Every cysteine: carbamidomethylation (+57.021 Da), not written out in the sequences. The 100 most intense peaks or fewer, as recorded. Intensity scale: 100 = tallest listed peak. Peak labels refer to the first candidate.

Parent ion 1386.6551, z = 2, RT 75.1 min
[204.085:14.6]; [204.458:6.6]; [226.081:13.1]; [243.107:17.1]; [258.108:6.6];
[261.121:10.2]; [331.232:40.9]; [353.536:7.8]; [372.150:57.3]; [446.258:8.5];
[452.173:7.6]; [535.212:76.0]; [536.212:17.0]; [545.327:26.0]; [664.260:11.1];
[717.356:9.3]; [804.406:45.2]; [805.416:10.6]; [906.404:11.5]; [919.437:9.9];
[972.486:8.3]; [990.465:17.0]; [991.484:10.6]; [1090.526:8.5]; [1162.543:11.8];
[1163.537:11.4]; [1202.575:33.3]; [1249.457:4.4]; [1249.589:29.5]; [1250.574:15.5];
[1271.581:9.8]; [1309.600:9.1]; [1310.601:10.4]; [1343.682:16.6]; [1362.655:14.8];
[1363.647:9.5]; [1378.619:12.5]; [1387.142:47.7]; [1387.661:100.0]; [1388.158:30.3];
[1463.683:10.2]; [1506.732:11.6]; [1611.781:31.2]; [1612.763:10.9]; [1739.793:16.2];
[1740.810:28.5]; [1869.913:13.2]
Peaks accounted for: 226.081 b_2-H2O, 243.107 int NQ, 258.108 int EQ, 331.232 y_3, 372.150 b_3, 446.258 y_4, 535.212 b_4, 536.212 b_4 13C, 545.327 y_5, 664.260 b_5, 804.406 y_8, 805.416 y_8 13C, 919.437 y_9, 990.465 y_10, 1162.543 b_9, 1163.537 b_9 13C, 1249.589 y_12, 1309.600 b_10, 1310.601 b_10 13C, 1362.655 y_13, 1363.647 y_13 13C, 1463.683 y_14, 1506.732 b_12-NH3, 1739.793 y_16, 1740.810 y_16 13C
Peptide: [+42.0106]-SNQYEQLKEFTICVADSGDVDAIK 99%
Formula: C119H186N30O44S
Monoisotopic mass: 2771.2960 Da
Explained intensity: 55%
Cleavages seen: 14 of 23
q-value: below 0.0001
Protein's organism: Phaeodactylum tricornutum
Residues the ladder does not order: S1-Q3, Q6-K8, C13-V14, S17-D19, A22-K24

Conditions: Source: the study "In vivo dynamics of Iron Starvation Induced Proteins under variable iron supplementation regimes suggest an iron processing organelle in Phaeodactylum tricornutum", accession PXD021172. The sample was obtained from Phaeodactylum tricornutum. Conditions of this sample: material: cells. Proteolytic enzyme: trypsin. Mass spectrometer: Q Exactive Plus.